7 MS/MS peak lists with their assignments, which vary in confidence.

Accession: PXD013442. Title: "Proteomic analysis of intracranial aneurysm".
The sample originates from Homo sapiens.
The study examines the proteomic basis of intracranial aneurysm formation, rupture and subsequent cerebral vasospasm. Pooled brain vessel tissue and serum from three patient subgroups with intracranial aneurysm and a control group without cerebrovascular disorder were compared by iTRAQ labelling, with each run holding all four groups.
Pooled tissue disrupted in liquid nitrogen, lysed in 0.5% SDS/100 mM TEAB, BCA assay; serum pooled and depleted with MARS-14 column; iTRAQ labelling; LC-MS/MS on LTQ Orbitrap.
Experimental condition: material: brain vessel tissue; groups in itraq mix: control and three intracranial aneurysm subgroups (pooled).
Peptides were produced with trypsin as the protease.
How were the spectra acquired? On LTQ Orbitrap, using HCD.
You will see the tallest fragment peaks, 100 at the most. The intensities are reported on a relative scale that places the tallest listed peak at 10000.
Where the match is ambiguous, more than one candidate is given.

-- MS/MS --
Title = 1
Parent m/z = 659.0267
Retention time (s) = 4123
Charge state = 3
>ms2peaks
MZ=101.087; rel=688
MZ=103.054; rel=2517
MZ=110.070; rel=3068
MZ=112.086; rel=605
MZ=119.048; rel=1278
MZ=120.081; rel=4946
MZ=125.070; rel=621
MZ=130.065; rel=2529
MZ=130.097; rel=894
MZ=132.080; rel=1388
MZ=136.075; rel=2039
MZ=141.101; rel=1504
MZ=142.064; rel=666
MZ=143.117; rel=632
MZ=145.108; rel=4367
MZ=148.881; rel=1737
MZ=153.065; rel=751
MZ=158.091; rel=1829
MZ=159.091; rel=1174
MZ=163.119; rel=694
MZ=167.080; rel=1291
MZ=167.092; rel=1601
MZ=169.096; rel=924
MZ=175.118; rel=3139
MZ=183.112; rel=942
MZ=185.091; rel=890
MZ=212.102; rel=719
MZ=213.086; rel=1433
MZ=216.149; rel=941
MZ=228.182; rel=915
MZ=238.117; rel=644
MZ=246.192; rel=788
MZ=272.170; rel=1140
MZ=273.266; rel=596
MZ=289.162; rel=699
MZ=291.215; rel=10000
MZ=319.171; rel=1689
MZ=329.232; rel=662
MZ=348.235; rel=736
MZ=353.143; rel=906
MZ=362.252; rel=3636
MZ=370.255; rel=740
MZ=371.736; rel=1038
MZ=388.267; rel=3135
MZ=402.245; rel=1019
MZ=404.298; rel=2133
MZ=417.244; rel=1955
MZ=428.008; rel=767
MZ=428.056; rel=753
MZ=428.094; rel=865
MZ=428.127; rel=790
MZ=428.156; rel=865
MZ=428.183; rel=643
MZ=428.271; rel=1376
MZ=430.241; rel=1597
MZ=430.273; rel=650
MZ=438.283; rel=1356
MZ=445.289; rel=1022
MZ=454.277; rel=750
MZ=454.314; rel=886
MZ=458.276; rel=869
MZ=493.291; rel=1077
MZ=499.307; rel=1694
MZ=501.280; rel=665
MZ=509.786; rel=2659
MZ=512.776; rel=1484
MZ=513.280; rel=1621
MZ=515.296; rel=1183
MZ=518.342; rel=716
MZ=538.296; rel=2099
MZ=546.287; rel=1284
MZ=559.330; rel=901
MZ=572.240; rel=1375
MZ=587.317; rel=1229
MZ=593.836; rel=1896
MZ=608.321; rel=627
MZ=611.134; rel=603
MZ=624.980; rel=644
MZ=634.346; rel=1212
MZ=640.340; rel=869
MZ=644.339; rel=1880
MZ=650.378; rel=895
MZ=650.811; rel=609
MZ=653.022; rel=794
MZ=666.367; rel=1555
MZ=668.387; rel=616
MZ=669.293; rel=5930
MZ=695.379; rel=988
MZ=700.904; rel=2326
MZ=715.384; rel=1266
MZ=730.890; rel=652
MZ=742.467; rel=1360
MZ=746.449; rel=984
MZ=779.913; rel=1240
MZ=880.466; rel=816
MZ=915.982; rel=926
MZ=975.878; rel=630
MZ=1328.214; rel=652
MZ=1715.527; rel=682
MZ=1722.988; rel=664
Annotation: 112.086 imm R-NH3, 145.108 tag ion, 158.091 y1-NH3+, 175.118 y1+, 216.149 b1+, 329.232 b2+, 417.244 y3+, 501.280 y7-NH3++, 509.786 y7++, 515.296 b3+, 546.287 y4+, 644.339 b4+, 653.022 parent-H2O+++, 666.367 y10++, 715.384 b5+, 730.890 y11++, 779.913 b11++, 880.466 y13++
ID: [+144.1021]-ALE[+57.0215]EALEAK[+144.1021]EELER
Assignment confidence: more likely than not, 65%
Alternatives: [+144.1021]-ALEE[+57.0215]ALEAK[+144.1021]EELER (less likely, 5%)
Positional isomers that this scan does not fully resolve.

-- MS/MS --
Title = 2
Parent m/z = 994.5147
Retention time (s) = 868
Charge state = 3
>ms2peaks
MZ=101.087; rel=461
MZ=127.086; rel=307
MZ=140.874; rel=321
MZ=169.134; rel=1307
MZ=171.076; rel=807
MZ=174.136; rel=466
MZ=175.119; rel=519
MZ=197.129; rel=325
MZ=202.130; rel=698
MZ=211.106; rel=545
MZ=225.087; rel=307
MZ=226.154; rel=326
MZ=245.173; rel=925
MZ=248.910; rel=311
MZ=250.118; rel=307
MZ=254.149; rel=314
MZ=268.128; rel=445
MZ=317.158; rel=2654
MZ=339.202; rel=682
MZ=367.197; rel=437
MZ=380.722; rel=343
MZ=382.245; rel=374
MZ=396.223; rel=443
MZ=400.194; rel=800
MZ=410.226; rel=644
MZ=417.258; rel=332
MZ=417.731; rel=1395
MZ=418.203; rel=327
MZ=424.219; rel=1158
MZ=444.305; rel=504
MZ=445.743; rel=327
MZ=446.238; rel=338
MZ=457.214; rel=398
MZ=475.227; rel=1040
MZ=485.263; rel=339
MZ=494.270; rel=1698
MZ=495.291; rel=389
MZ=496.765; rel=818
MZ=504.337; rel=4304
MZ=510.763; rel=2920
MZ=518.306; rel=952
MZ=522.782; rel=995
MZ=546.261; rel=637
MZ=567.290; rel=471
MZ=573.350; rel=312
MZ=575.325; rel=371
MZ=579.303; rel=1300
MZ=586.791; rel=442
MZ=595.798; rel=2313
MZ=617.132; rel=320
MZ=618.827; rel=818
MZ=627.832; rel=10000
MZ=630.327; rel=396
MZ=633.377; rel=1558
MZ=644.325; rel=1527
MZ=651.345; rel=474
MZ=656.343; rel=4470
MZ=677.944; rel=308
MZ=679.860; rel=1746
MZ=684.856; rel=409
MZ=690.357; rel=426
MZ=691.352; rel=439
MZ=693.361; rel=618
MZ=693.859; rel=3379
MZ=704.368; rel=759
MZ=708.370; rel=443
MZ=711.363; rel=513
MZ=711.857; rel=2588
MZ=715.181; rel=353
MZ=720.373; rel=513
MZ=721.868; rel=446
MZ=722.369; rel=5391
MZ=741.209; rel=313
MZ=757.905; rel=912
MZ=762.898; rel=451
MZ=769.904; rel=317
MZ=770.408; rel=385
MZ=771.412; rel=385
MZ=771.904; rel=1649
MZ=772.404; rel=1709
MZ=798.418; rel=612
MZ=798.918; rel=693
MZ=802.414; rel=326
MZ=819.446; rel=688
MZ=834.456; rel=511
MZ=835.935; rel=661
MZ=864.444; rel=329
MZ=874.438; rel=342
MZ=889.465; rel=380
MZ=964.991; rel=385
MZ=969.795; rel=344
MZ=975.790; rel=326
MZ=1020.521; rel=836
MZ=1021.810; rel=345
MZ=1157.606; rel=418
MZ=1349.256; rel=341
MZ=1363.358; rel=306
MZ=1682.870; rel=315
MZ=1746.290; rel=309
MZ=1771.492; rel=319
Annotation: no assignments
ID: no peptide assigned

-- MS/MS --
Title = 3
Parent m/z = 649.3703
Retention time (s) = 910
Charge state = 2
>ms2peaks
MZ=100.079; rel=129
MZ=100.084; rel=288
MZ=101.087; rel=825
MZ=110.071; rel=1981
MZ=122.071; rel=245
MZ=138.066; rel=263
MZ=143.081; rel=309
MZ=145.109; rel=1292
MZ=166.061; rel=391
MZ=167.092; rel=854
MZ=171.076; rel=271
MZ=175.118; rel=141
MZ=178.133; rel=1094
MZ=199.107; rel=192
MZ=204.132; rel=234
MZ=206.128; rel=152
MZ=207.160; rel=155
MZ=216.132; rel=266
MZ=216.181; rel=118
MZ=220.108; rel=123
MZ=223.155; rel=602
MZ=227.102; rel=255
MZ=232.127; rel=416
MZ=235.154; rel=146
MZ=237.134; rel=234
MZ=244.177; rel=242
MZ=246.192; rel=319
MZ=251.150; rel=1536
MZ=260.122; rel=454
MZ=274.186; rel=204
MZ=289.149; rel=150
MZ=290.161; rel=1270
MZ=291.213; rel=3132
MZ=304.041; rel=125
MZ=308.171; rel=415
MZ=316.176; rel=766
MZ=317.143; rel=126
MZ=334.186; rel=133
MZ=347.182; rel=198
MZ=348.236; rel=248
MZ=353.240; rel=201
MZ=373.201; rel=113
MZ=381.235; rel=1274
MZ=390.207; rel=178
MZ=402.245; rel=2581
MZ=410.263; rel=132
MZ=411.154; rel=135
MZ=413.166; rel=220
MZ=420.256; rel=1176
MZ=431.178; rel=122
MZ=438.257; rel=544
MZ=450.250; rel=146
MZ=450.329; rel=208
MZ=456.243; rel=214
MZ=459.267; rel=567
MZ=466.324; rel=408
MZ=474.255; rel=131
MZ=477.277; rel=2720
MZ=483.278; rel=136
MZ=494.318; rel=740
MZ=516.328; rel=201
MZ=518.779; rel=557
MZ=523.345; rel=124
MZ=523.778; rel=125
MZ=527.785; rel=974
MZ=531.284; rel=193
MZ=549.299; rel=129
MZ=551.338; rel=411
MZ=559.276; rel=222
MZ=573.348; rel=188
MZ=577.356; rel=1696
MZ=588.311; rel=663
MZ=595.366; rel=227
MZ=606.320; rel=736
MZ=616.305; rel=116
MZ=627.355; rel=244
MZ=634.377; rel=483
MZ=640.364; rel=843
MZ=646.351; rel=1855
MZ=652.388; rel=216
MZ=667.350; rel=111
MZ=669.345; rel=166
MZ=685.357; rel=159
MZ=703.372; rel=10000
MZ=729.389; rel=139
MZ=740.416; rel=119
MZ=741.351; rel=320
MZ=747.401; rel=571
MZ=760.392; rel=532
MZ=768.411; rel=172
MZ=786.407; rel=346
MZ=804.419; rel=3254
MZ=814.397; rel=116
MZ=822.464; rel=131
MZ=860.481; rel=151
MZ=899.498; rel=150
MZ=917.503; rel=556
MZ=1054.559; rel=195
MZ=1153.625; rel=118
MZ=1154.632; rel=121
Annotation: 110.071 imm H, 145.109 tag ion, 199.107 TP internal, 216.181 a1+, 223.155 HL-CO internal, 227.102 PE internal, 244.177 b1+, 251.150 HL internal, 274.186 y1-NH3+, 291.213 y1+, 353.240 a2+, 381.235 b2+, 413.166 PEE[+57.0215] internal, 450.250 y6-H2O++, 459.267 y2-H2O+, 466.324 a3+, 477.277 y2+, 494.318 b3+, 518.779 y7-H2O++, 527.785 y7++, 577.356 b4-H2O+, 588.311 y3-H2O+, 595.366 b4+, 606.320 y3+, 640.364 parent-H2O++, 685.357 y4-H2O+, 703.372 y4+, 786.407 y5-H2O+, 804.419 y5+, 899.498 y6-H2O+, 917.503 y6+, 1054.559 y7+
ID: [+144.1021]-VHLTPEE[+57.0215]K[+144.1021]
Assignment confidence: about even, 50%
Alternatives: [+144.1021]-VHLTPE[+57.0215]EK[+144.1021] (less likely, 20%)
Positional isomers that this scan does not fully resolve.

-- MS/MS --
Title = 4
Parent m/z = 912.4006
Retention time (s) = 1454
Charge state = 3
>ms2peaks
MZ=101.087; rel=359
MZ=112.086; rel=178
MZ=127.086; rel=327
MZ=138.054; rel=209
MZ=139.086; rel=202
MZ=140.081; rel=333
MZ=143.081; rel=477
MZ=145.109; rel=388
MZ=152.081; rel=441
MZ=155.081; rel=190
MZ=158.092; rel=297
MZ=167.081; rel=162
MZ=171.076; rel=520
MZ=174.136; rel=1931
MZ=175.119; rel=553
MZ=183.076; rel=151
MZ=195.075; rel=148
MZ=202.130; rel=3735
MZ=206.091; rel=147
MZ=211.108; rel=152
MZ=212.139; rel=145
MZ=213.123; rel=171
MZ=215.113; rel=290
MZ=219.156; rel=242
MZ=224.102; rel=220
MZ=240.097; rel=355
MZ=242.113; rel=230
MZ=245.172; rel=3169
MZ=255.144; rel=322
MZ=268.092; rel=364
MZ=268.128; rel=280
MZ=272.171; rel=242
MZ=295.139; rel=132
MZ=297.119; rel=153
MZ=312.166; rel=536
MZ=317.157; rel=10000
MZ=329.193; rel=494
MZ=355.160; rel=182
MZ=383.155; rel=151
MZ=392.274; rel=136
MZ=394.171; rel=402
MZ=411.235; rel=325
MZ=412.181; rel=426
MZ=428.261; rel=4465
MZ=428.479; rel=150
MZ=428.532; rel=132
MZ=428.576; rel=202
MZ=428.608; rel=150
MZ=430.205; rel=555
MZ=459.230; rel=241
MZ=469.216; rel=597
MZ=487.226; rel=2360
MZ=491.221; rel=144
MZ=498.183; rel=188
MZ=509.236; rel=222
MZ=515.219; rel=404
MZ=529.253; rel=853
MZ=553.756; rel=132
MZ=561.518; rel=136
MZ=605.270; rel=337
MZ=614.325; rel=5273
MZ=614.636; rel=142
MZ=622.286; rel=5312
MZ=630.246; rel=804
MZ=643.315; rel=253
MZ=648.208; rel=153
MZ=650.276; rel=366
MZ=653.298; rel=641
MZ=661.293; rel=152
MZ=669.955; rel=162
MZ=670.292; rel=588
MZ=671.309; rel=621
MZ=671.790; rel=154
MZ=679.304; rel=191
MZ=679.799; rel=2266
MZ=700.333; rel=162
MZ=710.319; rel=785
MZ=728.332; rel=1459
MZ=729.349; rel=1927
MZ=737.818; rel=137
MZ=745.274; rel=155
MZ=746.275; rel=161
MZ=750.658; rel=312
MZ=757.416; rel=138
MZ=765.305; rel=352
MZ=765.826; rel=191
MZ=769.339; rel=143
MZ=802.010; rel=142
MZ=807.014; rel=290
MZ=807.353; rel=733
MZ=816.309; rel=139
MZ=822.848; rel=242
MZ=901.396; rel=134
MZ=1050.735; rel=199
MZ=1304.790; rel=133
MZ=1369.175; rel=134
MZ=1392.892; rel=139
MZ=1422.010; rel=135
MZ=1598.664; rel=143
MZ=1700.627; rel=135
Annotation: 112.086 imm R-NH3, 127.086 GP-CO internal, 143.081 P[+15.9949]G-CO internal, 145.109 tag ion, 155.081 GP internal, 158.092 y1-NH3+, 171.076 P[+15.9949]G internal, 174.136 a1+, 175.119 y1+, 202.130 b1+, 211.108 PP[+15.9949] internal, 224.102 GPS-H2O internal, 242.113 GPS internal, 255.144 y2-NH3+, 268.128 P[+15.9949]GP internal, 272.171 y2+, 312.166 y3-NH3+, 317.157 b2+, 329.193 y3+, 355.160 P[+15.9949]GPS internal, 383.155 DP[+15.9949]GP internal, 411.235 y4-NH3+, 412.181 P[+15.9949]GPSG internal, 428.261 y4+, 430.205 b3+, 459.230 a4+, 469.216 b4-H2O+, 487.226 b4+, 498.183 PP[+15.9949]GDD internal, 509.236 P[+15.9949]GPSGP internal, 529.253 y10++, 614.325 y6+, 622.286 y12++, 643.315 a6+, 653.298 b6-H2O+, 671.309 b6+, 679.799 y13++, 700.333 a7+, 710.319 b7-H2O+, 728.332 b7+, 729.349 y7+, 765.826 y15++, 769.339 y24+++, 807.014 y25+++, 807.353 y25+++ 13C, 901.396 y9+
ID: [+144.1021]-GDP[+15.9949]GPSGPP[+15.9949]GPP[+15.9949]GDDGERGDDGEVGPR
Assignment confidence: about even, 60%

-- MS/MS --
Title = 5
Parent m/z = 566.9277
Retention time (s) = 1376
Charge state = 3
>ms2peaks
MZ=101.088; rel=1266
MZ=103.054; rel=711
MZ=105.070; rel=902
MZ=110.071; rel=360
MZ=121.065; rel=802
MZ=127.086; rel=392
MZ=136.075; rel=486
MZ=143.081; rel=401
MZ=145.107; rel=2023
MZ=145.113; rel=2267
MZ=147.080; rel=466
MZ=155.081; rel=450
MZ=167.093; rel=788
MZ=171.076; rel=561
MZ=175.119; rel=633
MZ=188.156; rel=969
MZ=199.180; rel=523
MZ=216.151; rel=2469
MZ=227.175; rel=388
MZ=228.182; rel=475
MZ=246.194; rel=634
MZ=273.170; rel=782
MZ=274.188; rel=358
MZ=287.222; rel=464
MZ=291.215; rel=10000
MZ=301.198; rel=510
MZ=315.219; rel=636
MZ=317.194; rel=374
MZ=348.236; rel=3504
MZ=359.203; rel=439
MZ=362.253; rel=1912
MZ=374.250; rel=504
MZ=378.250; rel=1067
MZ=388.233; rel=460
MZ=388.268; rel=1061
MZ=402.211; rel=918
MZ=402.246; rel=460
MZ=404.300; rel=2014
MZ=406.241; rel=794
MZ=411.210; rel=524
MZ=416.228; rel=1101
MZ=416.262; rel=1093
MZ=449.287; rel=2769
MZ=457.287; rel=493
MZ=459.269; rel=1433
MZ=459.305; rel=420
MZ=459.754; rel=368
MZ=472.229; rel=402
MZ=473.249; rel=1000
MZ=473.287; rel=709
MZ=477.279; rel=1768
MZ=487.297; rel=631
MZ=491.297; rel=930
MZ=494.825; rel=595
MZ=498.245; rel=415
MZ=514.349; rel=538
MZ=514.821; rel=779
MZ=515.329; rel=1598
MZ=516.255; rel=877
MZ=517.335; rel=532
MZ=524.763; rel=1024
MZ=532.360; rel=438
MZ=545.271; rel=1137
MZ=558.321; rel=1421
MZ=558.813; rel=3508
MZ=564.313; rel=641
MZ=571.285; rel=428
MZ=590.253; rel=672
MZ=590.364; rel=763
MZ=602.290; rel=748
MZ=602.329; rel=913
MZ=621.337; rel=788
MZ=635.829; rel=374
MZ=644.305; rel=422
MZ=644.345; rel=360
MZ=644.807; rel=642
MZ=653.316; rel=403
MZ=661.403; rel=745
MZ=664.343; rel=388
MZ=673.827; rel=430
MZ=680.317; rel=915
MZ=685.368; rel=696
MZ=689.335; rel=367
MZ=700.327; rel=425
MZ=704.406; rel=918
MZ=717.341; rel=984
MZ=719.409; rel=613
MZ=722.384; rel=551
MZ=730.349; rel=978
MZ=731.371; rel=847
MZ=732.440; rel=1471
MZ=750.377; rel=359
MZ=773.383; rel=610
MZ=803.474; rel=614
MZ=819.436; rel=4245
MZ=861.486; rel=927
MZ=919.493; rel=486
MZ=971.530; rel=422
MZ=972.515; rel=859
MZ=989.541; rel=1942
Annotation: no assignments
ID: no confident match

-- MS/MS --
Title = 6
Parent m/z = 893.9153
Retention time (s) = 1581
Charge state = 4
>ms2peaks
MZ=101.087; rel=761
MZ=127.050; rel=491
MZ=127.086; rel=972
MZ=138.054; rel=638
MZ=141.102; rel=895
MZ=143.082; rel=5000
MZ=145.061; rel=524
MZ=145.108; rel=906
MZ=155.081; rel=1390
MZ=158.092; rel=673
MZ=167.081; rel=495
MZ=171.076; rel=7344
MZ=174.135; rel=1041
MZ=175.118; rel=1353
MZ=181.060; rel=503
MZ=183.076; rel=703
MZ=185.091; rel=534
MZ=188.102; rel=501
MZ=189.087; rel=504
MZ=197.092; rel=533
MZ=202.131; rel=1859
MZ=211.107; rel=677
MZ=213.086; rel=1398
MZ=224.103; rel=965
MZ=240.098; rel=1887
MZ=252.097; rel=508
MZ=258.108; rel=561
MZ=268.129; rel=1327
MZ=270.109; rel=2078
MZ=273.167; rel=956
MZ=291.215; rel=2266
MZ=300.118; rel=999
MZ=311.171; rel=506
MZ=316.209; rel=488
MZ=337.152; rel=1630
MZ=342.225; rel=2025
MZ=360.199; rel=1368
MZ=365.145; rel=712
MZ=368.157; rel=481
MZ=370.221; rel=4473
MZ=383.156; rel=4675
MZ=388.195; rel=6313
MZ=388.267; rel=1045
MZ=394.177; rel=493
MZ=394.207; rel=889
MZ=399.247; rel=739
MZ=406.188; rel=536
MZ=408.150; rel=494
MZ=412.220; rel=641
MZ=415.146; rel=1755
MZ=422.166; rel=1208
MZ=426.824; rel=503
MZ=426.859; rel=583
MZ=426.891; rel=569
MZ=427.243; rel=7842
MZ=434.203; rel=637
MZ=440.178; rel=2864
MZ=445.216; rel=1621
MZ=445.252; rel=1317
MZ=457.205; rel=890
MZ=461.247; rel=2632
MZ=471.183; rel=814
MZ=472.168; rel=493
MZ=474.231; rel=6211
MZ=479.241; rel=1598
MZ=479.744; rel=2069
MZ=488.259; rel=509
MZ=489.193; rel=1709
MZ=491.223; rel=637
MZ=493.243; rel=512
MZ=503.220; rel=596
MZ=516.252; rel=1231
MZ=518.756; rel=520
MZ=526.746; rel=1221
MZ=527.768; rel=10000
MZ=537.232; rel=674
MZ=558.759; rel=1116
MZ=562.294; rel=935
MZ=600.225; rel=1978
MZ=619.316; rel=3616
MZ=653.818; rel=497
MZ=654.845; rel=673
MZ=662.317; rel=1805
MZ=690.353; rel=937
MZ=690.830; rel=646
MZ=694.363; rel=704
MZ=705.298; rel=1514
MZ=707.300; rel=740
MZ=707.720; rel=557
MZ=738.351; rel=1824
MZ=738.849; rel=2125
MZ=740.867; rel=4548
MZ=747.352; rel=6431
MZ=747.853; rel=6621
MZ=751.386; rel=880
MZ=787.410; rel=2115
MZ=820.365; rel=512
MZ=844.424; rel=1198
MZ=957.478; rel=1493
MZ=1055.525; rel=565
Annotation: 127.086 GP-CO internal, 143.082 P[+15.9949]G-CO internal, 145.108 tag ion, 155.081 GP internal, 158.092 y1-NH3+, 171.076 P[+15.9949]G internal, 174.135 a1+, 175.118 y1+, 185.091 PD-CO internal, 202.131 b1+, 211.107 PP[+15.9949] internal, 213.086 PD internal, 268.129 GPP[+15.9949] internal, 270.109 GPD internal, 300.118 P[+15.9949]GE internal, 342.225 a3+, 360.199 y3+, 370.221 b3+, 383.156 P[+15.9949]GPD internal, 394.207 y8++, 399.247 a4+, 415.146 DP[+15.9949]GE internal, 427.243 b4+, 440.178 P[+15.9949]GPDG internal, 445.252 GDK[+144.1021] internal, 461.247 y4+, 472.168 P[+15.9949]GEDG internal, 479.241 y10++, 493.243 PAGPP[+15.9949]G internal, 527.768 y11++, 537.232 P[+15.9949]GPDGP internal, 562.294 y5+, 600.225 P[+15.9949]GEDGQ internal, 619.316 y6+, 654.845 b12++, 662.317 y14++, 690.353 y7+, 690.830 y15++, 694.363 b7+, 738.351 y16-H2O++, 738.849 y16-H2O++ 13C, 740.867 b14++, 747.352 y16++, 747.853 y16++ 13C, 751.386 b8+, 787.410 y8+, 844.424 y9+, 957.478 y10+
ID: [+144.1021]-GPAGPP[+15.9949]GGP[+15.9949]GDK[+144.1021]GDP[+15.9949]GEDGQP[+15.9949]GPDGPP[+15.9949]GPAGTTGQR
Assignment confidence: more likely than not, 70%

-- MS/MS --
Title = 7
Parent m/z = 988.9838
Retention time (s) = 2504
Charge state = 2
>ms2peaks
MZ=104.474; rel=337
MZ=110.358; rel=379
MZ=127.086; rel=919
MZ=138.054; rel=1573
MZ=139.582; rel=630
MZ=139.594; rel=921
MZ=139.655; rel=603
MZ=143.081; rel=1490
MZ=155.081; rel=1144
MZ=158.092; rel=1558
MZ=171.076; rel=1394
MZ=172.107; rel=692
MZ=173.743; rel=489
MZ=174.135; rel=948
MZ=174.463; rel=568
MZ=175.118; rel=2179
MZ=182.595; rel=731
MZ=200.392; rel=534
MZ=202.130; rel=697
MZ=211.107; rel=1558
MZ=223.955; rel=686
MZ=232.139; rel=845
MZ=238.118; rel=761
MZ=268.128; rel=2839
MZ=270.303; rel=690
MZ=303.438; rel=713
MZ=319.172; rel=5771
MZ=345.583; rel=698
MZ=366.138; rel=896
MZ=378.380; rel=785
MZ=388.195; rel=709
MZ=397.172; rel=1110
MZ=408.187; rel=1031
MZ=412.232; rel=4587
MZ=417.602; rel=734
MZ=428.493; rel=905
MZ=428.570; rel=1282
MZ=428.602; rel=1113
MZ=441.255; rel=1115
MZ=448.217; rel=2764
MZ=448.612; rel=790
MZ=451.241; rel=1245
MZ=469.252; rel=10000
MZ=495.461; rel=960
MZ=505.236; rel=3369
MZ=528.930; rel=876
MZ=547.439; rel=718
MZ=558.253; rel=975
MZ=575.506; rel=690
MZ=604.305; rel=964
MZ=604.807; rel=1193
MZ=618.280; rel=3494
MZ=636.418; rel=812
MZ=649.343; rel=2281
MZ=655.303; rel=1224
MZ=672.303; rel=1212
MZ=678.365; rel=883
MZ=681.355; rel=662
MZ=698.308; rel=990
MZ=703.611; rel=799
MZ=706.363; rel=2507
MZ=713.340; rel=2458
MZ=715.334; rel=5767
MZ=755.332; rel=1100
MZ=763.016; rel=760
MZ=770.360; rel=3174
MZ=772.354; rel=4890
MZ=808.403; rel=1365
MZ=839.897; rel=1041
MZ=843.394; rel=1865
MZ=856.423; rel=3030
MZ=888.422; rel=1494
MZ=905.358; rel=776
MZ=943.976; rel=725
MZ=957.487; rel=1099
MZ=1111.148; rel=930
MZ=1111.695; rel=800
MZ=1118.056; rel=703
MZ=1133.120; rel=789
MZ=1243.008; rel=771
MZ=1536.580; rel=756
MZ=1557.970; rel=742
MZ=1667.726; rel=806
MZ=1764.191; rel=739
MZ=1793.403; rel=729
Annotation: 127.086 GP-CO internal, 143.081 P[+15.9949]G-CO internal, 155.081 GP internal, 158.092 y1-NH3+, 171.076 P[+15.9949]G internal, 174.135 a1+, 175.118 y1+, 202.130 b1+, 211.107 PP[+15.9949] internal, 232.139 y2+, 268.128 PP[+15.9949]G internal, 319.172 y3+, 397.172 PP[+15.9949]GE internal, 412.232 b3+, 441.255 a4+, 448.217 y4+, 451.241 b4-H2O+, 469.252 b4+, 505.236 y5+, 604.305 y13++, 604.807 y13++ 13C, 618.280 y6+, 649.343 b6-CH4SO+, 698.308 y7-NH3+, 706.363 b7-CH4SO+, 713.340 b6+, 715.334 y7+, 755.332 y8-NH3+, 770.360 b7+, 772.354 y8+, 839.897 y18++, 843.394 y9+, 856.423 y19-CH4SO++, 888.422 y19++, 957.487 b10-CH4SO+
ID: [+144.1021]-GPP[+15.9949]GPM[+15.9949]GPPGLAGPP[+15.9949]GESGR
Assignment confidence: about even, 40%
Alternatives: [+144.1021]-GPP[+15.9949]GP[+15.9949]MGPPGLAGPP[+15.9949]GESGR (less likely, 35%)
Positional isomers that this scan does not fully resolve.